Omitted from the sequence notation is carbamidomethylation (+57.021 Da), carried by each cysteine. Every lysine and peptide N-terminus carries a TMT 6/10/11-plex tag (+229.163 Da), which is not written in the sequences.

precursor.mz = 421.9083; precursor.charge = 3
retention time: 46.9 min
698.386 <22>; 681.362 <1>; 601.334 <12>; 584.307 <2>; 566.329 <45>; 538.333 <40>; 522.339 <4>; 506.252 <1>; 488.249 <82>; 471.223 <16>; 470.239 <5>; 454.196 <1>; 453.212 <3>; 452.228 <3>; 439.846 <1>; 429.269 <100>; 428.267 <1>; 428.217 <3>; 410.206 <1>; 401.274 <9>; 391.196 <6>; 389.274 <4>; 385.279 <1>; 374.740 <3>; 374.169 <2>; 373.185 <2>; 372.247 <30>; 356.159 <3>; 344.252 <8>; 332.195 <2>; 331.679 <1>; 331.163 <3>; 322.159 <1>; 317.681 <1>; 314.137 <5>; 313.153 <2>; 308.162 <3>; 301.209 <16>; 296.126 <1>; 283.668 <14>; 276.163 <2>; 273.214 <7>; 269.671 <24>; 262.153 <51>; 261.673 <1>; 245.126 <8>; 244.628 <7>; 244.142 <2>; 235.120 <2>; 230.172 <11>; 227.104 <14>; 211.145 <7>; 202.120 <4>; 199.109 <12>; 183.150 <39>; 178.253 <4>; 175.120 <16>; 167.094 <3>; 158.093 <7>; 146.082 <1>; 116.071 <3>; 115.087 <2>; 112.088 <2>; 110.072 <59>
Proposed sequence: AAGHPLPESR (99%)
Modified residues: only the fixed ones
Elemental formula: C52[13C]4H91N16[15N]O16
Cleavages seen: 9 of 9
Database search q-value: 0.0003
Protein: Glucose-6-phosphate isomerase (pgi, B8G1G1)
Cleavage: one end was not made by the enzyme
Residues whose order the peaks leave open: none
Fragment assignments: imm H at 110.072 | imm R-NH3 at 112.088 | y1-NH3 at 158.093 | y1 at 175.120 | internal-PL-CO at 183.150 | internal-PE-CO at 199.109 | internal-PL at 211.145 | internal-PE at 227.104 | tag ion at 230.172 | internal-HP at 235.120 | y2-H2O at 244.142 | y4++ at 244.628 | y2-NH3 at 245.126 | y2 at 262.153 | a1 at 273.214 | b4++ at 283.668 | internal-PES-H2O at 296.126 | b1 at 301.209 | internal-PES at 314.137 | b5++ at 332.195 | a2 at 344.252 | b2 at 372.247 | y3-H2O at 373.185 | y3-NH3 at 374.169 | y3 at 391.196 | a3 at 401.274 | b3 at 429.269 | y4-H2O at 470.239 | y4-NH3 at 471.223 | y4 at 488.249 | a4 at 538.333 | b4 at 566.329 | y5-NH3 at 584.307 | y5 at 601.334 | y6-NH3 at 681.362 | y6 at 698.386

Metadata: The sample was sourced from Desulfitobacterium hafniense DCB-2. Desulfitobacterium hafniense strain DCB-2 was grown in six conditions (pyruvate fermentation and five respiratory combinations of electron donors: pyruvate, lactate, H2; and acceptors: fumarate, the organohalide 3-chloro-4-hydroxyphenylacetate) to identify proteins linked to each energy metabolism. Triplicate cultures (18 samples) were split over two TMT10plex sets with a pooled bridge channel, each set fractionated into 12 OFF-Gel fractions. The sample: strain: DCB-2; material: cells; extract: OFF-Gel peptide fraction; fraction: 09. Digestion protease: trypsin. Spectra from Orbitrap Fusion Lumos, fragmentation method HCD.